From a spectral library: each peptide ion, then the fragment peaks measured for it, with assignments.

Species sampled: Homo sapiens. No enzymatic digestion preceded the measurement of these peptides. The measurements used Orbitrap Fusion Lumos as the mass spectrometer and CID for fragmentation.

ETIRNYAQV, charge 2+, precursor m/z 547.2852
488.7453[100] b8²⁺
479.7402[45] b8-H2O²⁺
415.7108[44] b7-H2O²⁺
848.4261[41] b7
759.3777[33] b6-H2O
830.4156[25] b7-H2O
856.4526[19]
529.7695[17]
515.7670[16]
958.4736[15] b8-H2O
380.1923[14] b6-H2O²⁺
228.1339[13] y2-H2O
529.2758[12]
471.2262[10]
777.3887[10] b6
246.1444[10] y2
873.4782[9]
219.0760[9]
229.1179[8] y2-NH3
366.1952[8]
178.2584[8]
474.7485[8]
850.4038[8]
505.7783[7]
524.2816[7]
200.1029[7] internal AQ
976.4862[6] b8
243.1333[6]
424.7176[6] b7²⁺
428.7294[6]
433.2289[5]
525.6708[5]
424.2242[5]
317.1807[5] y3
596.3157[5] b5-H2O
750.3892[5] y6
858.4985[5]
521.2539[4]
300.1545[4] y3-NH3
500.2816[4] b4
524.7722[4]
151.0856[4]
751.3357[3]
215.1389[3] internal TI
648.4089[3]
512.2127[3]
637.2918[3]
503.6623[3]
514.7814[3]
520.7633[2]
470.7351[2]
235.0708[2]
482.2723[2] b4-H2O
528.7585[2]
863.4753[2] y7
516.6669[2]
419.7244[2]
465.7428[2]
472.2218[2]
526.2520[2]
832.3929[2]
183.1125[2]
633.3134[2]
407.1980[2]
Estimated confidence: 99%

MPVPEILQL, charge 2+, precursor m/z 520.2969
503.3048[100]
427.3014[97]
409.2910[90]
908.4891[81] b8
612.3325[62]
780.4316[48] b7
556.7604[40]
556.8713[34]
454.7475[34]
667.3457[34] b6
178.2619[24]
390.7185[23]
498.2831[20]
282.0507[20]
299.0609[20]
281.0500[20]
553.6505[19]
556.9814[18]
553.4254[18]
553.5381[18]
582.0946[17]
557.0942[17]
556.6491[17]
425.3407[16]
367.2697[16]
498.0833[16]
376.7691[16]
582.3458[15]
407.3295[14]
554.2629[14] b5
553.3194[14]
443.3505[14]
528.3617[14]
581.8435[13]
242.1492[13] y2-H2O
655.0085[13]
328.1678[12] b3
575.2180[12]
647.3749[12]
556.5392[12]
498.3849[12]
616.6611[12]
376.2669[11]
555.4245[11]
290.0839[11]
385.2173[10]
469.0338[10]
547.3157[10]
151.0814[10]
575.4448[10]
260.1595[10] y2
530.0330[10]
647.1200[10]
536.7845[9]
712.4218[9] y6
554.4113[9]
575.3278[9]
537.5942[9]
534.0099[9]
468.7831[9]
485.2365[9]
459.2785[9]
243.1330[9] y2-NH3
542.7666[8]
Estimated confidence: 99%

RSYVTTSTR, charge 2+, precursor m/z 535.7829
299.0612[100]
503.1071[97]
519.1383[83]
513.7690[32]
914.4590[30] y8
518.2628[27]
827.4285[22] y7
896.4469[19] b8
178.2571[19]
424.0807[15]
1011.5085[13]
708.3671[12] b6
506.2714[11] b4
505.7592[11]
795.4006[11] b7
565.2941[11] y5
505.2606[11]
281.0496[10]
520.7780[10]
175.1190[10] y1
504.7636[9]
868.4495[8] a8
664.3583[8] y6
239.0943[7]
878.4360[7] b8-H2O
441.1748[7]
396.0854[7]
517.7697[6]
852.4219[6]
151.0801[6]
415.0359[6]
509.2597[6]
151.0880[6]
521.2218[5]
443.2129[5]
777.3865[5] b7-H2O
607.3221[5] b5
178.2665[5]
489.7584[5]
879.4214[5] b8-NH3
311.9552[5]
227.1131[4] b2-NH3
843.4300[3]
885.4189[3]
503.7809[3]
479.2453[3]
299.0808[3]
259.1399[3] y2-NH3
464.2474[2] y4
497.2588[2]
589.3094[2] b5-H2O
686.2858[2]
328.1618[2]
422.2210[2]
503.2648[2]
518.3959[2]
199.1189[2]
489.2449[2] b4-NH3
410.0997[2]
334.0855[2]
496.2564[2]
478.2746[2] a4
517.7311[2]
512.0588[2]
Estimated confidence: 99%

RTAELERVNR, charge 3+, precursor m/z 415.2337
393.5552[100]
344.9753[87]
393.7315[44] y6²⁺
458.2343[26] b4
178.2571[17]
544.2943[17] y9²⁺
535.2900[15] b9²⁺
401.1815[13]
401.4301[13]
592.8199[12]
272.6684[12] y4²⁺
175.1187[10] y1
535.7844[10] y9-NH3²⁺
387.8804[8]
381.7443[8]
326.9636[8]
151.0823[8]
350.1813[7]
560.2802[7]
584.3458[7]
344.6930[6]
395.5514[6]
400.5567[6]
493.7693[6] y8²⁺
520.3055[6]
388.2285[6] y3
314.6641[6]
571.3163[5] b5
428.7346[5] b7²⁺
403.2242[5]
430.2389[5] a4
403.8792[5]
129.1018[5]
526.7773[5] b9-NH3²⁺
519.8002[5]
585.3403[4]
385.2175[4] y6-NH3²⁺
700.3577[4] b6
510.2276[4]
517.2741[4]
178.2668[4]
329.1916[4] b3
441.2080[4] b4-NH3
433.8569[4]
527.3021[4] y4-NH3
387.5515[3]
549.2878[3]
656.3433[3] y5-NH3
336.1822[3]
628.3173[3]
217.1327[3]
432.8225[3]
341.1988[3]
400.9248[3]
245.1272[3]
404.2218[2]
289.1603[2] y2
521.7926[2]
264.1549[2] y4-NH3²⁺
541.2844[2]
511.2890[2]
367.1838[2]
444.9952[2]
384.2328[2]
Estimated confidence: 99%